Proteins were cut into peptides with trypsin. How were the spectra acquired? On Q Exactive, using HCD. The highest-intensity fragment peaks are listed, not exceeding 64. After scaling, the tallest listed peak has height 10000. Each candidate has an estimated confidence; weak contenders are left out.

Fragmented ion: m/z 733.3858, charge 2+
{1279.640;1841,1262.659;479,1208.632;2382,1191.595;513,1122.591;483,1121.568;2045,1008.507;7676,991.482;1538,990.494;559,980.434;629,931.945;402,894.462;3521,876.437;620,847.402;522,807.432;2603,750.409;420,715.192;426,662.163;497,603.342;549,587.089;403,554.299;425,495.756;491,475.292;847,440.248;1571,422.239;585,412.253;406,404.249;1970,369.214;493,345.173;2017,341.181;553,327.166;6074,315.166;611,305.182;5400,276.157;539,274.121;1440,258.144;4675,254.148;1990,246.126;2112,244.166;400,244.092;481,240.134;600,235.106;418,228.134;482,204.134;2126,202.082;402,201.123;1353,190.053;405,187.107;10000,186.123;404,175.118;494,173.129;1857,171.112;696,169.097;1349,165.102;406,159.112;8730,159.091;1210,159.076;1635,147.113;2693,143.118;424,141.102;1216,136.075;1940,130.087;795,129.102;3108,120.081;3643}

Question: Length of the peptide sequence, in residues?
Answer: Residue count: 15.

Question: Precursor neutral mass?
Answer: Neutral mass = 2 × (m/z − 1.00728) = 1464.757 Da.

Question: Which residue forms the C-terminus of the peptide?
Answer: Lysine, symbol K.

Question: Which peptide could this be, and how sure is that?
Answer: SVASINSGFQAVTGK (very strong, 99%)

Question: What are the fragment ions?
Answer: 120.081 imm. F | 129.102 y1-H2O | 130.087 y1-NH3 | 143.118 int(VA-CO) | 147.113 y1 | 159.076 int(AS) | 159.112 a2 | 169.097 b2-H2O | 171.112 int(VA) | 173.129 int(SI-CO) | 186.123 y2-H2O | 187.107 b2 | 201.123 int(SI) | 202.082 int(NS) | 204.134 y2 | 228.134 int(IN) | 240.134 b3-H2O | 258.144 b3 | 305.182 y3 | 315.166 int(SIN) | 327.166 b4-H2O | 345.173 b4 | 404.249 y4 | 440.248 b5-H2O | 475.292 y5 | 495.756 y10-H2O²⁺ | 554.299 b6-H2O | 603.342 y6 | 750.409 y7 | 807.432 y8 | 894.462 y9 | 990.494 y10-H2O | 991.482 b10 | 1008.507 y10 | 1191.595 y12-NH3 | 1208.632 y12 | 1262.659 b13 | 1279.640 y13

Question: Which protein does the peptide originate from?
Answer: Eukaryotic translation initiation factor 2 subunit 2 (TRIADDRAFT_23922, B3RV91, Trichoplax adhaerens), residues 154 to 168.